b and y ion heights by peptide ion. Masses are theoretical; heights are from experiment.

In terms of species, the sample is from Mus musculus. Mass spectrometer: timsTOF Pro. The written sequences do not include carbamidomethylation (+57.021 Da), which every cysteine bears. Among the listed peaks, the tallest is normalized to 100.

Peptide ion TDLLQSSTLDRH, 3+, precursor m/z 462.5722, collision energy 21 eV
330.166 23 b3
408.204 39 y7++
427.205 28 y3
443.250 34 b4
472.233 100 y8++
528.775 63 y9++
540.289 33 y4
585.317 99 y10++
641.337 25 y5
642.831 48 y11++
658.341 21 b6
728.369 25 y6
815.401 35 y7
943.459 20 y8
1056.543 13 y9

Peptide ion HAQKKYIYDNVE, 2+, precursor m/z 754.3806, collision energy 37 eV
337.162 67 b3
465.257 93 b4
476.199 47 y4
593.352 76 b5
639.262 100 y5
756.415 67 b6
869.499 29 b7
1032.562 32 b8

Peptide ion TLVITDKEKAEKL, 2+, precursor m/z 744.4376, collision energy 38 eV
314.207 87 b3
460.277 14 y4
588.372 91 y5
717.414 69 y6
845.509 56 y7
900.504 29 b8
960.536 100 y8
1061.584 60 y9
1099.636 34 b10

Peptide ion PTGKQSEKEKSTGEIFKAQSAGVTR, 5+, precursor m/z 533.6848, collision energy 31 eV
300.161 39 b6++
375.235 50 y3
384.224 21 b4
432.257 88 y4
459.262 41 y9++
493.251 44 b9++
503.294 45 y5
512.283 39 b5
532.796 70 y10++
557.299 83 b10++
589.338 37 y11++
590.326 97 y6
599.315 63 b6
600.815 37 b11++
653.859 41 y12++
682.370 49 y13++
718.384 100 y7
728.357 23 b7
732.894 32 y14++
744.370 59 b14++
776.410 56 y15++
789.421 32 y8
800.912 68 b15++
856.452 34 b8
874.447 43 b16++
917.516 26 y9
974.013 29 b18++
1064.585 19 y10

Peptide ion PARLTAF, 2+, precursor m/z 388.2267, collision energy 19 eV
325.198 29 b3
338.171 20 y3
438.282 28 b4
451.255 11 y4
539.330 42 b5
607.356 34 y5
610.367 100 b6
678.393 75 y6